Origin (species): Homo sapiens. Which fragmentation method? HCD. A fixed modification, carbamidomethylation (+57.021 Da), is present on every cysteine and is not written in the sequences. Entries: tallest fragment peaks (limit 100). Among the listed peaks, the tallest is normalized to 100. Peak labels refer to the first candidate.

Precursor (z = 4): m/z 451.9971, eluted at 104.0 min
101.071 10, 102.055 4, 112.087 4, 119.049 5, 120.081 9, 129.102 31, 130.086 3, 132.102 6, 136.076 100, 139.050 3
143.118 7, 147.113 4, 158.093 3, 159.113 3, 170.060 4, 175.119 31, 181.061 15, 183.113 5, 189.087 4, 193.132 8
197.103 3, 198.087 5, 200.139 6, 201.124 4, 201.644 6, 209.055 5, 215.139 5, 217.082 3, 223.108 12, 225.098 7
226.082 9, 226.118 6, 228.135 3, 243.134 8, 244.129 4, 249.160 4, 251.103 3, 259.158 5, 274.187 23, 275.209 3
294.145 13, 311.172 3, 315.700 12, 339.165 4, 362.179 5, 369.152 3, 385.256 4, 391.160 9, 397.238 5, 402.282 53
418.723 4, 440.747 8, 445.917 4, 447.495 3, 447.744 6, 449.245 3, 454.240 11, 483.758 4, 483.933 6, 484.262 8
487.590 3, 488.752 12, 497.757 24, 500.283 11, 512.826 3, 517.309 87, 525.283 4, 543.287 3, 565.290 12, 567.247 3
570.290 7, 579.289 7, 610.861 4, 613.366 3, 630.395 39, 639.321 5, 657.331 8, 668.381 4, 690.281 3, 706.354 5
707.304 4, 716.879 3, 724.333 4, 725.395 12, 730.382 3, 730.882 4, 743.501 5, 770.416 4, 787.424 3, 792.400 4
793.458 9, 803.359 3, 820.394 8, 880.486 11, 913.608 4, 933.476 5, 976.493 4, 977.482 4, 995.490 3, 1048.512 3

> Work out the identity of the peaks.
101.071 = a1, 112.087 = R-NH3 immonium, 136.076 = Y immonium, 158.093 = y1-NH3, 175.119 = y1, 193.132 = y3-NH3 2+, 200.139 = int. NL-CO, 201.644 = y3 2+, 223.108 = int. SY-CO, 225.098 = b2-H2O, 226.082 = b2-NH3, 228.135 = int. NL, 244.129 = int. DK, 251.103 = int. SY, 259.158 = y4 2+, 274.187 = y2, 315.700 = y5 2+, 339.165 = b3-NH3, 362.179 = b6-H2O 2+, 385.256 = y3-NH3, 402.282 = y3, 418.723 = b7-H2O 2+, 440.747 = y7 2+, 445.917 = y11 3+, 447.495 = prec-H2O 4+, 447.744 = prec-NH3 4+, 454.240 = b8-H2O 2+, 483.933 = y12 3+, 497.757 = b9-H2O 2+, 500.283 = y4-NH3, 517.309 = y4, 567.247 = b5-H2O, 579.289 = b10-H2O 2+, 610.861 = y10 2+, 613.366 = y5-NH3, 630.395 = y5, 716.879 = y12-NH3 2+, 724.333 = b6-NH3, 725.395 = y12 2+, 793.458 = y6, 880.486 = y7, 995.490 = b9-NH3

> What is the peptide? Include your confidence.
#1 QNLNDRLASYLDKVR: 99%

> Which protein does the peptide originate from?
Keratin, type I cytoskeletal 14 (KRT14, P02533), residues 120 to 134 (other genes whose proteins hold it: 6).

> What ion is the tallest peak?
m/z 136.076 is labelled Y immonium, which refers to the immonium ion of tyrosine.